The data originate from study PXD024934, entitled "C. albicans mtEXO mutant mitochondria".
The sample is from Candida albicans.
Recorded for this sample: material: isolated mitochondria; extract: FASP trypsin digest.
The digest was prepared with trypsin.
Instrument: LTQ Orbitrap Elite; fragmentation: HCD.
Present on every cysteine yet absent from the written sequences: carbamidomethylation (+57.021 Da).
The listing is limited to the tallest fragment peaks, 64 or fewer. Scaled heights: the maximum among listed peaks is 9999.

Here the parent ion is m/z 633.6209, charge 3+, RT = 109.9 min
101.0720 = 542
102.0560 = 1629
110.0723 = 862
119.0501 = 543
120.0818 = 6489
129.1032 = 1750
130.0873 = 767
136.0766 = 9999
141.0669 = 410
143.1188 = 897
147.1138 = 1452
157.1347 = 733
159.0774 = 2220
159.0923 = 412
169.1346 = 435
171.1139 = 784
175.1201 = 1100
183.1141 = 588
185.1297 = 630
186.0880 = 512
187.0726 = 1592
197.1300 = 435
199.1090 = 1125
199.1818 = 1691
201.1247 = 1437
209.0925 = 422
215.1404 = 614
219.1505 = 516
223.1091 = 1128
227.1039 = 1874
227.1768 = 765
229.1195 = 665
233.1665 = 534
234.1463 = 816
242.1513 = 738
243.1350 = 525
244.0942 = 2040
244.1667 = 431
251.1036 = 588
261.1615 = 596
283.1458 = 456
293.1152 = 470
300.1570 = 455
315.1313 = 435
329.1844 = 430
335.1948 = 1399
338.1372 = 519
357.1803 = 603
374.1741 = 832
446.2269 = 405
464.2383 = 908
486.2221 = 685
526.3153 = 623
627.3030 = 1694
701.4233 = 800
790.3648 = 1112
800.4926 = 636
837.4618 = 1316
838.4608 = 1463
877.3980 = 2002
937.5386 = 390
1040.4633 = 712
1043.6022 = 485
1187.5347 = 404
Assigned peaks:
147.1138: y1 +K
234.1463: y2 +S
335.1948: y3 +T
464.2383: y4 +E
627.3030: y5 +Y
790.3648: y6 +Y
877.3980: y7 +S
1040.4633: y8 +Y
1187.5347: y9 +F
187.0726: b2 +DA
244.0942: b3 +G
357.1803: b4 +L
486.2221: b5 +E
129.1032: y1-H2O
130.0873: y1-NH3
446.2269: y4-H2O
159.0774: a2
329.1844: a4
143.1188: int(GL-CO)
171.1139: int(GL)
199.1090: int(EP-CO)
209.0925: int(EP-H2O)
215.1404: int(LE-CO)
223.1091: int(YS-CO)
227.1039: int(EP)
242.1513: int(AGL)
243.1350: int(LE)
251.1036: int(YS)
293.1152: int(YE)
300.1570: int(GLE)
374.1741: int(PEF)
102.0560: imm. E
120.0818: imm. F
136.0766: imm. Y
Candidates, best first:
- DAGLEPEFYSYYETSK: confident
Molecular formula: C87H119N17O31 | Theoretical neutral mass: 1897.8258 Da | Error: +7.9 ppm | Share of listed intensity explained: 70% | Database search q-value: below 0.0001 | Source protein: Aspartate transaminase (AAT1, A0A1D8PHC9) | Taxon: Candida albicans | Observed mass: 1897.841 Da | Stretches of unproven order: D1-A2, P6-E7